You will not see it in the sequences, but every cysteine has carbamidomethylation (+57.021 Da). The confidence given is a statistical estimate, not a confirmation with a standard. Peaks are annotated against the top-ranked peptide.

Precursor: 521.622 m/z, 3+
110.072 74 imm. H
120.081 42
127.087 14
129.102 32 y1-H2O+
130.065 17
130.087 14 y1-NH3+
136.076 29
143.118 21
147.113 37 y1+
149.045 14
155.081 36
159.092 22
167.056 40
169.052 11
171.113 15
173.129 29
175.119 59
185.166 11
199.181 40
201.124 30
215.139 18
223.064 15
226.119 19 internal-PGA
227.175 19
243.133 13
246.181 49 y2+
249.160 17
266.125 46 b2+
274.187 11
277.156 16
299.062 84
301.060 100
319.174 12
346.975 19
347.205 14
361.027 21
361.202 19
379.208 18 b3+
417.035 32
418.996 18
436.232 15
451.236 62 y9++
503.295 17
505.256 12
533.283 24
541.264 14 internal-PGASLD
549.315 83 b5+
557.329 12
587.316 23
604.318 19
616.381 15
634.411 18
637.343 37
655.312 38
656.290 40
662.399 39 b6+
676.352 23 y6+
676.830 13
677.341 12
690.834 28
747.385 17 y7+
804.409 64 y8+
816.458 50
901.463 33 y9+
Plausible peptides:
  HQLLGIPGASLDDVK (confidence 0.99)
Mods: none | Theoretical neutral mass: 1561.8464 Da | Explained intensity: 34% | Backbone bonds with an ion: 9 of 14 | Source protein: Prephenate dehydratase (pheA, Q0RG47) | Neutral mass: 1561.844 Da | Order taken from the database: H1-Q2, L4-G5, S10-D13

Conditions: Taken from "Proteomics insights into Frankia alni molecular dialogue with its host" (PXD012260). organism=Frankia alni ACN14a. Experimental condition: strain: ACN14a. Protein digestion was performed with trypsin. Note that the instrument was Q Exactive.